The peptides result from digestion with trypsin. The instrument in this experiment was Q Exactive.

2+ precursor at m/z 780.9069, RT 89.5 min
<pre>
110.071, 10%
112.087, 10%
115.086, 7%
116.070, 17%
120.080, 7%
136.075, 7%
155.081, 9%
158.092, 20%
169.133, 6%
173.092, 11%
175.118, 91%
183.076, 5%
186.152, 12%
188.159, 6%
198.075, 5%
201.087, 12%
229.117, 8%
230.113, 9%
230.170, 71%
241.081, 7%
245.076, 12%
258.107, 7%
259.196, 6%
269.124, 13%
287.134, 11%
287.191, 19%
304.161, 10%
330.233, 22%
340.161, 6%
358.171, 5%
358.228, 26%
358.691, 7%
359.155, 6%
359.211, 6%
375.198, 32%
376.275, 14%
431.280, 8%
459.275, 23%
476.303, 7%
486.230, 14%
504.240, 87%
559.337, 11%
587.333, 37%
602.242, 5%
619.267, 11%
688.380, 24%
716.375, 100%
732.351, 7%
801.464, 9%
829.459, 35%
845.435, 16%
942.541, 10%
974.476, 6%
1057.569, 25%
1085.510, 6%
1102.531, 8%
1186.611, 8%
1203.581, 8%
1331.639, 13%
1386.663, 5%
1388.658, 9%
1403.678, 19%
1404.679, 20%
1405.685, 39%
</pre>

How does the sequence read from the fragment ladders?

The 2+ precursor ion, m/z 780.9069, has neutral mass 1559.799 Da.

y series from the C-terminal end, starting value H2O + H+ (19.018):
y1 175.118: +156.100 = R
y2 304.161: +129.043 = E
y3 375.198: +71.037 = A
y4 504.240: +129.042 = E
y5 619.267: +115.027 = D
y6 732.351: +113.084 = L/I
y7 845.435: +113.084 = L/I
y8 974.476: +129.041 = possibly E
y9 1102.531: +128.055 = Q
y10 1203.581: +101.050 = T
Last y -> MH+ (whole peptide): 357.23 = a mass that would fit Q, or A + G, after taking off the terminal +229.16

The b series is read from the N-terminus and starts from a proton (1.007):
b1 287.191: +286.184 = G with the terminal +229.16
b2 358.228: +71.037 = A
b3 459.275: +101.047 = T
b4 587.333: +128.058 = Q
b5 716.375: +129.042 = possibly E
b6 829.459: +113.084 = L/I
b7 942.541: +113.082 = L/I
b8 1057.569: +115.028 = D
b9 1186.611: +129.042 = E
From the final b ion to the full peptide (MH+, water subtracted): 356.18 = a gap that this step does not resolve

These steps get as far as (+229.16)-GATQ<129.042>LLDEAER, leaving the gaps open. Any L could be I.

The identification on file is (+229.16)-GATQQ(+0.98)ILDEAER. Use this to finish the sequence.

Gap 129.042 -> Q(+0.98) (129.043)
Total: 1559.799 Da calculated, 1559.799 Da from the precursor.

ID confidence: very high
Interpreted peaks:
* 716.375 = b5
* 175.118 = y1
* 504.240 = y4
* 230.170 = intact tag
* 587.333 = b4
* 829.459 = b6
* 375.198 = y3
* 358.228 = b2
* 1057.569 = b8
* 688.380 = a5
* 459.275 = b3
* 330.233 = a2
* 158.092 = y1-NH3
* 287.191 = b1
* 845.435 = y7
* 486.230 = y4-H2O
* 201.087 = internal-EA
* 245.076 = internal-DE
* 173.092 = internal-AT
* 619.267 = y5
* 287.134 = y2-NH3
* 559.337 = a4
* 942.541 = b7
* 304.161 = y2
* 112.087 = immonium R-NH3
* 155.081 = internal-AT-H2O
* 230.113 = internal-TQ
* 801.464 = a6
* 431.280 = a3
* 1203.581 = y10
* 1102.531 = y9
* 1186.611 = b9
* 229.117 = internal-LD
* 732.351 = y6
* 258.107 = internal-QQ(+0.98)
* 974.476 = y8
* 1085.510 = y9-NH3
* 359.155 = internal-TQQ(+0.98)
* 259.196 = a1
* 358.171 = y3-NH3
* 183.076 = internal-EA-H2O
* 602.242 = y5-NH3